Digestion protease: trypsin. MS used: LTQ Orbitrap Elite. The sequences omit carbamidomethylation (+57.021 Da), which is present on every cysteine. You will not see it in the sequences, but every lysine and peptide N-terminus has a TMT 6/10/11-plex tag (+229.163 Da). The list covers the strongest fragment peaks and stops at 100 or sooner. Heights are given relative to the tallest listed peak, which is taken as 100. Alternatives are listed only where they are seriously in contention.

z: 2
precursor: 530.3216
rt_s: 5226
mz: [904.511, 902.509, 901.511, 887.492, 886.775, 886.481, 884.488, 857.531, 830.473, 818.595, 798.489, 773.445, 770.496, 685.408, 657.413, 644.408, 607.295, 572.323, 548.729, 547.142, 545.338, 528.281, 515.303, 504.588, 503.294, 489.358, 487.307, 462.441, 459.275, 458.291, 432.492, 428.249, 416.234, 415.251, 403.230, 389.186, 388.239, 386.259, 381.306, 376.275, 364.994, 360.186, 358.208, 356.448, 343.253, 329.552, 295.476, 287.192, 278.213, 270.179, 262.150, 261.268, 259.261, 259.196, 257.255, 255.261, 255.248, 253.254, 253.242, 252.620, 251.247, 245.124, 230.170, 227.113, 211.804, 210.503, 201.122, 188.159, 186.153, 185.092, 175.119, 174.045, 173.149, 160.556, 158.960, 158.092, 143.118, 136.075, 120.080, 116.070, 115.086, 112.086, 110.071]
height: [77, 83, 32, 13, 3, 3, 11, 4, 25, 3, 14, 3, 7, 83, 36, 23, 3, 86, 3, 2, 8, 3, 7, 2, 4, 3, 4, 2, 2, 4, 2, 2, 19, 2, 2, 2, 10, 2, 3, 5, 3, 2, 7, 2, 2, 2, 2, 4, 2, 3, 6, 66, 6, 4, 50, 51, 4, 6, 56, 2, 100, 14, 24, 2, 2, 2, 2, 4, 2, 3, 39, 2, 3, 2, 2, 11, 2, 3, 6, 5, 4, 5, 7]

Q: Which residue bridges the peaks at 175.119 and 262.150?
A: The difference is 87.031, which corresponds to serine (S), residue mass 87.032.

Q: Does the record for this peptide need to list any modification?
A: No, there is none to report.

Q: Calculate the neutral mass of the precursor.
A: A neutral mass of 1058.629 Da follows from (m/z − 1.00728) × 2.

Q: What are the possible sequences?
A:
1. GEVGLLSR (confidence 99%)

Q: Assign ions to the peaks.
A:
- b4, 572.323
- b5, 685.408
- y1, 175.119
- a5, 657.413
- tag ion, 230.170
- y6, 644.408
- b2, 416.234
- b6, 798.489
- y2-NH3, 245.124
- y1-NH3, 158.092
- a2, 388.239
- y5, 545.338
- a6, 770.496
- y3-NH3, 358.208
- b3, 515.303
- y2, 262.150
- immonium R-NH3, 112.086
- a3, 487.307
- b1, 287.192
- a1, 259.196
- y7, 773.445
- VGL internal, 270.179

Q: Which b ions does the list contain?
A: b1, b2, b3, b4, b5 and b6.

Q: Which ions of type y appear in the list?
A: y1, y2, y5, y6 and y7.